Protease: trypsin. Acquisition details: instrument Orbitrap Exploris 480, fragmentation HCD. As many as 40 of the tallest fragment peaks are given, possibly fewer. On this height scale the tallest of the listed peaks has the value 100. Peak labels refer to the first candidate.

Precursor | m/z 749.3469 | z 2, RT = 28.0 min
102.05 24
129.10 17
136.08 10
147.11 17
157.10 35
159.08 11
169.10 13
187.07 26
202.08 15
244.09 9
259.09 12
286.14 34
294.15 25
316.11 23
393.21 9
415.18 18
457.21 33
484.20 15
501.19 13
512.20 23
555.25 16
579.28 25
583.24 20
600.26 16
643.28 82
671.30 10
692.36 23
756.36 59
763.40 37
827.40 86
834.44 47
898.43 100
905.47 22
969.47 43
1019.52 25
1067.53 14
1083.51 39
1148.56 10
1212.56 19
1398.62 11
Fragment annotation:
147.11 y1 +K
294.15 y2 +M(ox)
457.21 y3 +Y
643.28 y5 +GE
756.36 y6 +L
827.40 y7 +A
898.43 y8 +A
969.47 y9 +A
1083.51 y10 +N
1212.56 y11 +E
1398.62 y13 +GE
157.10 b2 +VG
286.14 b3 +E
415.18 b4 +E
600.26 b6 +NA
671.30 b7 +A
393.21 y3-CH4SO
579.28 y5-CH4SO
692.36 y6-CH4SO
763.40 y7-CH4SO
834.44 y8-CH4SO
905.47 y9-CH4SO
1019.52 y10-CH4SO
1148.56 y11-CH4SO
512.20 b5-NH3
583.24 b6-NH3
129.10 a2
159.08 GE-CO internal
187.07 GE internal
244.09 EN internal
259.09 EE internal
316.11 GEE internal
102.05 imm(E)
136.08 imm(Y)
Candidate: VGEENAAALGEYM(ox)K [99%]
Formula: C63H100N16O24S
Calculated monoisotopic mass: 1496.6817 Da
Matched intensity: 92%
Bond coverage: 12 of 13
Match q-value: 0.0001
Observed mass: 1496.679 Da